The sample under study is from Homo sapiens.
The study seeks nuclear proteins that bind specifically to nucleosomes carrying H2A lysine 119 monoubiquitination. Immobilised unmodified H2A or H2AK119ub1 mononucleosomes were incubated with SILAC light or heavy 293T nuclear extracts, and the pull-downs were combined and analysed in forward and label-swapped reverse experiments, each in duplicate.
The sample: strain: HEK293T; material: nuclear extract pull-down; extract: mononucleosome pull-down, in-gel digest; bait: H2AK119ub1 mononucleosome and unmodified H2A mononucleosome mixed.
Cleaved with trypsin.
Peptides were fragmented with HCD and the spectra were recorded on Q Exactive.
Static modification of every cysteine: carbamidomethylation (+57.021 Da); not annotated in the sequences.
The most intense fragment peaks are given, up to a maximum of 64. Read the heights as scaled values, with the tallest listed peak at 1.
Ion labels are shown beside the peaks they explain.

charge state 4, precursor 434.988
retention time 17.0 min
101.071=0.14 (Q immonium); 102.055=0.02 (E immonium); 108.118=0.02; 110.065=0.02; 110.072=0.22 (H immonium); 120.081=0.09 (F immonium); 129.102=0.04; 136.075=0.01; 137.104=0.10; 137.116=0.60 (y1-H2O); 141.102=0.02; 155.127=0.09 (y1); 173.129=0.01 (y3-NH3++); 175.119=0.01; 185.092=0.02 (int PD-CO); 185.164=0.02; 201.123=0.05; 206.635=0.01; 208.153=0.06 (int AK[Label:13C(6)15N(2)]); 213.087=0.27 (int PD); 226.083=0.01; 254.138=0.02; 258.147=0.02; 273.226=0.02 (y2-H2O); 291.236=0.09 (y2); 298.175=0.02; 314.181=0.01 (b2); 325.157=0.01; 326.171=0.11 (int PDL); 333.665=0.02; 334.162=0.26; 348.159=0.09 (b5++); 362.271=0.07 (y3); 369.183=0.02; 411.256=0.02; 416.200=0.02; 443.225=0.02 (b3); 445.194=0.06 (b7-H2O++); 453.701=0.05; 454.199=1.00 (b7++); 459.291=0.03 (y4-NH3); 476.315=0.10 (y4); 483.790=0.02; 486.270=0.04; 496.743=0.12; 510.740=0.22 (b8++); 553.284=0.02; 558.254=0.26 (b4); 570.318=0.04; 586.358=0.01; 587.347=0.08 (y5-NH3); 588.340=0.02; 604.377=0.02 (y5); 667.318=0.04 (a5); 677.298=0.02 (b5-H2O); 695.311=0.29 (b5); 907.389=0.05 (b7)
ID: FR[Label:13C(6)15N(4)]EDHPDLIQNAK[Label:13C(6)15N(2)]K[Label:13C(6)15N(2)]
Posterior probability: 99%
Not ruled out: -
PTMs: a heavy SILAC label on R2, a heavy SILAC label on K13 and a heavy SILAC label on K14; Molecular formula: C57[13C]18H119N15[15N]8O23; Monoisotopic mass: 1735.9216 Da; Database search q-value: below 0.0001; Organism: Homo sapiens; Order not shown by the fragments: F1-R2, P6-D7